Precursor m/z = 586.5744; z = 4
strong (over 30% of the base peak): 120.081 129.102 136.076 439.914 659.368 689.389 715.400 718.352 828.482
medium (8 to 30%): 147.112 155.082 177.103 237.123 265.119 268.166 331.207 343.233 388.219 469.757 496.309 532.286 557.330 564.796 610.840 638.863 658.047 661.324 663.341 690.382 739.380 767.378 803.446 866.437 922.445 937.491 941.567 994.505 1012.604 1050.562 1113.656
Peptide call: KKLDGFNYTYTALLEDKPVK (90%)
PTMs: none; Elemental formula: C109H171N25O32; Precursor mass error: +6.9 ppm; Share of listed intensity explained: 50%; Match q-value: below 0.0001; Protein match: DEAD/DEAH box helicase domain protein (Amuc_2025, B2UP64); Measured neutral mass: 2342.268 Da
Ions assigned:
| m/z | ion |
|---|---|
| 120.081 | Imm-F |
| 136.076 | Imm-Y |
| 828.482 | y7 |
| 129.102 | b2++ |
| 715.400 | y6 |
| 689.389 | b6 |
| 638.863 | y11++ |
| 237.123 | internal YT-CO |
| 557.330 | y10++ |
| 941.567 | y8 |
| 343.233 | y3 |
| 1012.604 | y9 |
| 1113.656 | y10 |
| 147.112 | y1 |
| 265.119 | internal YT |
| 803.446 | b7 |
Likely also present: RVFEEGFGCPGLIAVHQNPSGK (4+), giving y4 388.219, b4 532.286, b6 718.352, y7 767.378, b8 922.445, y9 937.491

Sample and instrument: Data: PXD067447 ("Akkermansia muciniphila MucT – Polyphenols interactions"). The biological source of the sample is Akkermansia muciniphila ATCC BAA-835. Recorded for this sample: strain: MucT (ATCC BAA-835); material: cells; medium: basal medium; treatment: vehicle control; time: 21 h. Proteins were subjected to digestion with trypsin. Instrument: Orbitrap Exploris 480; fragmentation: HCD.